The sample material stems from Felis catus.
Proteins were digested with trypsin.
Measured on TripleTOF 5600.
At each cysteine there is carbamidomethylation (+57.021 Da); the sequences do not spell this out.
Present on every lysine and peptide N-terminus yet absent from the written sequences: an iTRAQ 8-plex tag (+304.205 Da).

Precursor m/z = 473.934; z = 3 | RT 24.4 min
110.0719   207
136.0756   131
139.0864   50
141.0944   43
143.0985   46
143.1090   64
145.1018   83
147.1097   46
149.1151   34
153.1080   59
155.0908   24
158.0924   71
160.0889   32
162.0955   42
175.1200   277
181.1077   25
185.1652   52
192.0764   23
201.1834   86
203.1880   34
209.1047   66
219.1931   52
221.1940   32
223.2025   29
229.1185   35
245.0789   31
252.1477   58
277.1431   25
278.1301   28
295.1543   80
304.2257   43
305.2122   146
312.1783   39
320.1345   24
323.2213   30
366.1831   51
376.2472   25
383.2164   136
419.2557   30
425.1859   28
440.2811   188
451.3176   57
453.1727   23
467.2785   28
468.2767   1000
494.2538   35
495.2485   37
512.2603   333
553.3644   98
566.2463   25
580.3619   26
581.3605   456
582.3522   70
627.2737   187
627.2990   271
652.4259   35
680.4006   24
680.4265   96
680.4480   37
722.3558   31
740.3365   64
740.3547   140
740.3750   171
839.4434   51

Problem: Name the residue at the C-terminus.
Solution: Arginine [R].

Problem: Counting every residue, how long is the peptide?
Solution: Residues: 9.

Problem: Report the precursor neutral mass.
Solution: (m/z − 1.00728) × 3 = 1418.780 Da.

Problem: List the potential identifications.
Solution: YLVIDEAHR
How sure: 0.99

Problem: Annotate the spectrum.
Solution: 175.1200 = y1 | 312.1783 = y2 | 383.2164 = y3 | 512.2603 = y4 | 627.2737 = y5 | 740.3750 = y6 | 839.4434 = y7 | 468.2767 = b1 | 581.3605 = b2 | 680.4265 = b3 | 158.0924 = y1-NH3 | 295.1543 = y2-NH3 | 366.1831 = y3-NH3 | 494.2538 = y4-H2O | 722.3558 = y6-H2O | 440.2811 = a1 | 553.3644 = a2 | 652.4259 = a3 | 181.1077 = int AH-CO | 209.1047 = int AH | 229.1185 = int ID | 245.0789 = int DE | 453.1727 = int DEAH | 110.0719 = imm H | 136.0756 = imm Y | 305.2122 = cleaved tag

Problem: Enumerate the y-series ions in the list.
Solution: y1, y2, y3, y4, y5, y6 and y7.